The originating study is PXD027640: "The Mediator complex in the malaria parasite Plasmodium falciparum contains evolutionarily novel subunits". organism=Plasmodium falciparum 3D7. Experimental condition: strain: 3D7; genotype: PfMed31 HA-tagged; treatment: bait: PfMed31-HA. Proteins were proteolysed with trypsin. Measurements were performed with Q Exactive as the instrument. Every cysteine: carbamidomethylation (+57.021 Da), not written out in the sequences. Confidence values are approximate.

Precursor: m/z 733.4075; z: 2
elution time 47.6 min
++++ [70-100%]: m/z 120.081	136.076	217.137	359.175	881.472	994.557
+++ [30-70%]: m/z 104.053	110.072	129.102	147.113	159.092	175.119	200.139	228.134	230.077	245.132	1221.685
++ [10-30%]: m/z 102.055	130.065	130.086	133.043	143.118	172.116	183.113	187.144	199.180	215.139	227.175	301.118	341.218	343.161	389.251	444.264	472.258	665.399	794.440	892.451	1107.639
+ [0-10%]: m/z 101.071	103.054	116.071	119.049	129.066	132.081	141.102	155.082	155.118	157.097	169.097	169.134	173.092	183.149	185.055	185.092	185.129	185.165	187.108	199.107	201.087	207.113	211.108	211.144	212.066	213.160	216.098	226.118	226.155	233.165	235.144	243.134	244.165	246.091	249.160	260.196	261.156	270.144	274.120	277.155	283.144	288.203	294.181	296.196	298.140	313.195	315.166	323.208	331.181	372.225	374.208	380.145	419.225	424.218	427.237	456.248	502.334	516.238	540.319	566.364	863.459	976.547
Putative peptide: MLNILSEYLTLR - 99%
Mods: none
Mass error: -0.4 ppm
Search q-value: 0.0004
Protein's organism: Plasmodium falciparum
Measured neutral mass: 1464.800 Da
Ion assignments: 102.055 is imm(E) | 104.053 is imm(M) | 136.076 is imm(Y) | 175.119 is y1 | 187.144 is int. LT-CO | 199.180 is int. IL-CO | 200.139 is int. LN-CO | 215.139 is int. LT | 217.137 is a2 | 227.175 is int. IL | 228.134 is int. LN | 245.132 is b2 | 249.160 is int. YL-CO | 277.155 is int. YL | 288.203 is y2 | 331.181 is a3 | 341.218 is int. LNI | 359.175 is b3 | 372.225 is y3-NH3 | 380.145 is int. SEY | 389.251 is y3 | 444.264 is a4 | 472.258 is b4 | 502.334 is y4 | 665.399 is y5 | 794.440 is y6 | 863.459 is y7-H2O | 881.472 is y7 | 976.547 is y8-H2O | 994.557 is y8 | 1107.639 is y9 | 1221.685 is y10